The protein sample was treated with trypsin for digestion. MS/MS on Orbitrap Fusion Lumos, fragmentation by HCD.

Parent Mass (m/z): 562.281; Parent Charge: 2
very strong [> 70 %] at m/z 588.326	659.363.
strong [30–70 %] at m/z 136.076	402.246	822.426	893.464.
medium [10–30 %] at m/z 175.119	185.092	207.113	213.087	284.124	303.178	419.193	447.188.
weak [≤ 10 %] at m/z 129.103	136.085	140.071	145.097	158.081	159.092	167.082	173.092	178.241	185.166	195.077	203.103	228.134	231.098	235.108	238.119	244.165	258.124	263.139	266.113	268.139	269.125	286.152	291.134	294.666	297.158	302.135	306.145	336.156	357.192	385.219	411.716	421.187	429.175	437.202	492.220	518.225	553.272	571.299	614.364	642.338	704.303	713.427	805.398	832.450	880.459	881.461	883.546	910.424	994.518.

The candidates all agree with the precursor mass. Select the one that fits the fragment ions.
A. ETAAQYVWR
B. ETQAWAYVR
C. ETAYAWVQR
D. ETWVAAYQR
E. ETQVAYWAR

The answer is ETAYAWVQR, option C. b and y ions matched: 7 for A, 4 for B, 12 for C, 5 for D and 4 for E.

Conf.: confident
Matched peaks: 175.12 y1 | 303.18 y2 | 402.25 y3 | 588.33 y4 | 294.67 y4(2+) | 659.36 y5 | 822.43 y6 | 411.72 y6(2+) | 893.46 y7 | 994.52 y8 | 231.10 b2 | 302.14 b3 | 286.15 y2-NH3 | 385.22 y3-NH3 | 571.30 y4-NH3 | 642.34 y5-NH3 | 805.40 y6-NH3 | 213.09 b2-H2O | 284.12 b3-H2O | 447.19 b4-H2O | 518.23 b5-H2O | 704.30 b6-H2O | 203.10 a2 | 553.27 prec-H2O(2+) | 145.10 int TA-CO | 173.09 int TA | 207.11 int AY-CO | 228.13 int VQ | 235.11 int AY | 258.12 int AW | 306.15 int AYA | 336.16 int TAY | 357.19 int AWV | 421.19 int YAW | 136.08 Y immonium | 159.09 W immonium